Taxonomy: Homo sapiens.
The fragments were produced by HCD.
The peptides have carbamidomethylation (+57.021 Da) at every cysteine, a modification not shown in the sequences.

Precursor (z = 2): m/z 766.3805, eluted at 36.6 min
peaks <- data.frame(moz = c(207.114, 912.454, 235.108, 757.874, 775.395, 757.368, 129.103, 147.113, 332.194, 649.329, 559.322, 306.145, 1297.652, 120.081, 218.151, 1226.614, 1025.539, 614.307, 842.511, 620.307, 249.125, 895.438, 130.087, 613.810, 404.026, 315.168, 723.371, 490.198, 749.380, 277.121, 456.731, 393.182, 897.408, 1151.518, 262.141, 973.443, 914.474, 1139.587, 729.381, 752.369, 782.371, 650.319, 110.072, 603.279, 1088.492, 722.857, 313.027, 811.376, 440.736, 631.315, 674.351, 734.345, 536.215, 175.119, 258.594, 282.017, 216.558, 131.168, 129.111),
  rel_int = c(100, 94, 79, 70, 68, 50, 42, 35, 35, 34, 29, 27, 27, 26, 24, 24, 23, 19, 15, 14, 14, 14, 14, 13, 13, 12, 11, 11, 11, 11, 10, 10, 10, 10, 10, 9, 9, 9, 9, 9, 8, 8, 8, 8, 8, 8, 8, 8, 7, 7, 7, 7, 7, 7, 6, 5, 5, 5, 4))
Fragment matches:
mz,ion
207.114,a2
912.454,y8
235.108,b2
757.874,p-NH3^2
775.395,y7
757.368,b7
129.103,y1-H2O
147.113,y1
332.194,y3
649.329,y12^2
559.322,y5
306.145,b3
1297.652,y12
120.081,F immonium
218.151,y2
1226.614,y11
1025.539,y9
614.307,y11^2 iso1
620.307,b6
895.438,y8-NH3
130.087,y1-NH3
613.810,y11^2
315.168,y3-NH3
490.198,b5-NH3
456.731,y8^2
393.182,b4
973.443,b9
1139.587,y10
110.072,H immonium
603.279,b6-NH3
722.857,y13^2
674.351,y6
Proposed peptides:
1. SFASNLHTDNLNAK (confident, 99%)
Modifications: none; Formula: C65H102N20O23; Share of listed intensity explained: 81%; Protein: Protein cordon-bleu (COBL, O75128); Organism: Homo sapiens; Precursor neutral mass: 1530.746 Da; Order not shown by the fragments: N10-L11